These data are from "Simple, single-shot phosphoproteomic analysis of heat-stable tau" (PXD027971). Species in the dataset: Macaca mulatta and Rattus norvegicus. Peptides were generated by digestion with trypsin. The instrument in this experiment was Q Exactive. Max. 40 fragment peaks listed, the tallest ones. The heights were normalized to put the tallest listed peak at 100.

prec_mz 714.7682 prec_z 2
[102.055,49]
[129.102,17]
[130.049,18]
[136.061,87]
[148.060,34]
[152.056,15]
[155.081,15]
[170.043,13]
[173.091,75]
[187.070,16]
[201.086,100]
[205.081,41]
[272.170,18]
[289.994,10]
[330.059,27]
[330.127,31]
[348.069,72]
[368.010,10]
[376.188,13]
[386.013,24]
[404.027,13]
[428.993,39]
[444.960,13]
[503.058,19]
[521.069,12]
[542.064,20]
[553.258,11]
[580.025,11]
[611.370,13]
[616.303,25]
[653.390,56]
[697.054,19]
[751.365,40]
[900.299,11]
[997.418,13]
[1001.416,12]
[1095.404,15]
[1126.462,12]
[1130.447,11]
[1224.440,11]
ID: AEEAQRT[Phospho]DNEGE
Reliability: almost certain, 99%
Other candidates: nothing close
Elemental formula: C51H82N17O29P | Monoisotopic mass: 1427.5202 Da | Cleavages seen: 6 of 11 | Protein's organism: Rattus norvegicus | Observed mass: 1427.522 Da
Fragment ions:
102.055	Imm-E
130.049	y1-H2O
148.060	y1
173.091	a2
187.070	y2-H2O
201.086	b2
205.081	y2
330.127	b3
900.299	y7
997.418	b9-H3PO4
1001.416	y9-H3PO4
1095.404	b9
1126.462	b10-H3PO4
1224.440	b10